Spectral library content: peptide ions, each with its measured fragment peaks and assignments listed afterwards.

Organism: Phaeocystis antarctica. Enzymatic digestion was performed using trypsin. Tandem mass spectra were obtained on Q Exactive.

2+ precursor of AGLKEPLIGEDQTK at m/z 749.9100
- 129.1022 | 999 y1-H2O
- 1000.5298 | 612 y9
- 499.2872 | 309 b5
- 136.0755 | 249
- 677.3101 | 204 y6
- 175.1188 | 197
- 852.4692 | 161
- 481.2780 | 137 b5-H2O
- 1129.5740 | 135 y10
- 790.3935 | 130 y7
- 765.4366 | 120
- 147.1128 | 102 y1
- 411.2448 | 93
- 120.0809 | 92
- 708.4178 | 90
- 370.2451 | 89 b4
- 279.0973 | 88
- 1111.5586 | 82 y10-H2O
- 491.2454 | 82 y4
- 312.1790 | 79
- 110.0715 | 76
- 242.1859 | 75 LK internal
- 245.0761 | 72 ED internal
- 240.1332 | 72 KE-H2O internal
- 248.1603 | 65 y2
- 276.1336 | 56
- 211.1436 | 55 PL internal
- 519.1722 | 54
- 130.0862 | 52 y1-NH3
- 246.1807 | 51
- 867.4435 | 50
- 359.1926 | 47 y3-NH3
- 237.1237 | 47
- 629.3320 | 47 y11(2+)
- 822.5016 | 47 b8
- 903.4705 | 45 y8
- 625.3145 | 43 PLIGED internal
- 242.1495 | 41 b3
- 197.1278 | 41
- 361.2090 | 41
- 994.5273 | 41
- 709.4118 | 40
- 173.0923 | 40
- 982.5085 | 40
- 204.1343 | 39
- 753.3771 | 38
- 376.2202 | 37 y3
- 213.1227 | 37
- 358.2072 | 36 y3-H2O
- 408.1410 | 36
- 195.1126 | 35
- 212.1024 | 35
- 155.0811 | 35
- 471.2936 | 35 a5
- 981.5135 | 35
- 183.1491 | 34 PL-CO internal
- 504.2439 | 32
- 187.0712 | 31 GE internal
- 302.1007 | 29 GED internal
- 169.1332 | 21
- 1096.5280 | 21
- 286.1379 | 21
- 258.1436 | 19 KE internal
- 169.0968 | 19
Confidence: 99%

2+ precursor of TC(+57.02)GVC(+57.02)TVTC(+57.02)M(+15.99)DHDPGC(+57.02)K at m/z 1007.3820
- 461.2174 | 999 y4
- 319.1067 | 282 b3
- 975.3793 | 261 p-CH4SO(2+)
- 262.0855 | 235 b2
- 1172.4392 | 210 y10-CH4SO
- 1236.4460 | 200 y10
- 228.0973 | 177
- 1553.5444 | 155 b13
- 418.1751 | 147 b4
- 1532.6053 | 128
- 390.1803 | 127 a4
- 1489.5461 | 120 b13-CH4SO
- 1335.5089 | 72 y11
- 713.3059 | 71 y6
- 776.2339 | 71
- 1596.5886 | 65 y13
- 1436.5284 | 60
- 2052.5325 | 58
- 1136.3739 | 51
- 798.7997 | 50 y13(2+)
- 576.2444 | 49 y5
- 912.3525 | 48
- 712.2480 | 44
- 675.1856 | 42
- 307.1422 | 39 y2
- 234.0899 | 35 a2
- 261.0870 | 34
Confidence: 99%

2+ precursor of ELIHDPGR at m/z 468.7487
- 86.0968 | 999 immonium L/I
- 329.1922 | 838 y3
- 110.0713 | 543 immonium H
- 72.0814 | 419
- 291.1423 | 397 y5(2+)
- 70.0657 | 375 immonium P
- 215.1385 | 299 a2
- 175.1185 | 259 y1
- 129.1016 | 235
- 243.1340 | 197 b2
- 84.0811 | 196
- 253.0919 | 168 HD internal
- 136.0759 | 147
- 581.2786 | 145 y5
- 84.0448 | 114 immonium E-H2O
- 120.0807 | 113
- 157.1330 | 110
- 102.0552 | 110 a1
- 232.1101 | 103
- 347.6836 | 102 y6(2+)
- 197.1274 | 98
- 517.3059 | 97
- 444.2187 | 93 y4
- 185.1277 | 91
- 74.0606 | 82
- 147.1122 | 81
- 459.7411 | 50 p-H2O(2+)
- 158.0915 | 46 y1-NH3
- 133.0423 | 40
- 312.1653 | 38 y3-NH3
- 368.2187 | 38
- 327.6851 | 37
- 694.3609 | 36 y6
- 173.1287 | 35
- 185.0916 | 35
- 101.0712 | 32
- 251.1491 | 32 IH internal
- 291.1113 | 31
- 141.0648 | 31
- 654.3663 | 31
- 185.1640 | 29
- 143.1173 | 28
- 657.8060 | 27
- 130.0862 | 27
- 456.2490 | 26
- 112.0873 | 26 immonium R-NH3
- 166.0606 | 26
- 116.0704 | 24
- 104.0527 | 24
Confidence: 99%

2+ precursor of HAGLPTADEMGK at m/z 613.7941
- 110.0716 | 999 immonium H
- 86.0970 | 439 immonium L/I
- 129.1024 | 433 y1-H2O
- 209.1033 | 394 b2
- 171.1490 | 392
- 867.3808 | 340
- 143.0813 | 317
- 728.4045 | 299
- 799.4321 | 255
- 175.1189 | 253
- 796.3439 | 243
- 249.0985 | 242
- 267.1073 | 238
- 147.1128 | 237 y1
- 848.3845 | 214 y8
- 136.0759 | 210
- 115.0866 | 200
- 960.4587 | 197
- 101.0714 | 183
- 204.1342 | 167 y2
- 214.1181 | 164
- 147.0763 | 164
- 104.0531 | 149 immonium M
- 379.2099 | 146 b4
- 181.1089 | 144 a2
- 219.0790 | 142
- 228.1348 | 140
- 187.0723 | 138
- 221.1039 | 137
- 138.0548 | 137
- 143.1178 | 136
- 266.1251 | 131 b3
- 187.1440 | 131
- 169.0975 | 129
- 102.0554 | 127 immonium E
- 130.0504 | 125
- 398.2043 | 124
- 596.2623 | 122
- 155.0813 | 120
- 120.0810 | 119
- 725.3100 | 118
- 197.1278 | 111
- 130.0860 | 102 y1-NH3
- 171.1126 | 101
- 351.2133 | 99 a4
- 870.4619 | 99
- 248.1139 | 98 b3-H2O
- 204.0975 | 96
- 173.1283 | 95
- 1018.4750 | 92
- 201.1229 | 91
- 312.1770 | 89
- 1027.3334 | 86
- 185.0916 | 80
- 290.1157 | 80
- 361.1529 | 80
- 87.0558 | 76
- 199.1441 | 76
- 483.1790 | 76
- 335.1730 | 75 y3
- 148.0605 | 75
- 1089.5232 | 75 y11
- 210.0254 | 75
- 215.1388 | 75
Confidence: 99%